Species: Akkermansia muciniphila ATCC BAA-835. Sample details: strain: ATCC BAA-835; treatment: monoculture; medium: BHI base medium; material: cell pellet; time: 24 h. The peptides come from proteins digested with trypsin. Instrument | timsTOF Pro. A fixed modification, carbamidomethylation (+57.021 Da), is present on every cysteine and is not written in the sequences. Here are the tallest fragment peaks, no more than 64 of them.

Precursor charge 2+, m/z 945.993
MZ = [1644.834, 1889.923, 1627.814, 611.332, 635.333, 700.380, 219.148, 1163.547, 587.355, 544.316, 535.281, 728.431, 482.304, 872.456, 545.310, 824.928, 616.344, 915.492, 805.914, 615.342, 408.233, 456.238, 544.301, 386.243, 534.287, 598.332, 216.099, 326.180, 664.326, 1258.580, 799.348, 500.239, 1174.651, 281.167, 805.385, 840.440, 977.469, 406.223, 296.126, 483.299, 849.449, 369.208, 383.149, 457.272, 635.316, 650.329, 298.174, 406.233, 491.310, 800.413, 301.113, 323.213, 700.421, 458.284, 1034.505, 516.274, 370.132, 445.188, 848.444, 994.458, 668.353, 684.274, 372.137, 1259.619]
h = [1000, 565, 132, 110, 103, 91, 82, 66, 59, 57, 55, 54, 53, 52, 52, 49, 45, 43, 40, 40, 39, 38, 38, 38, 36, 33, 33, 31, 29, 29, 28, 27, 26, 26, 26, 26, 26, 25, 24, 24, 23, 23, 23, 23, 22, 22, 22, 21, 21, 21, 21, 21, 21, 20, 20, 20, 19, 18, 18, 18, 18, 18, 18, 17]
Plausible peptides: {"FVPISAIEGENVTQTTGK": 0.99}
Chemical formula: C83H135N21O29; Explained intensity: 46%; Bonds covered: 9 of 17; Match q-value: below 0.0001; Order taken from the database: P3-S5, G9-E10, N11-V12, Q14-K18
Labelled peaks: y16 at 1644.834, y16-NH3 at 1627.814, y6 at 635.333, a2 at 219.148, y11 at 1163.547, a6 at 587.355, b5 at 544.316, b7 at 728.431, y17^2 at 872.456, b6 at 615.342, y5 at 534.287, PIS internal at 298.174, GEN internal at 301.113, y10 at 1034.505, y5-H2O at 516.274, y8 at 848.444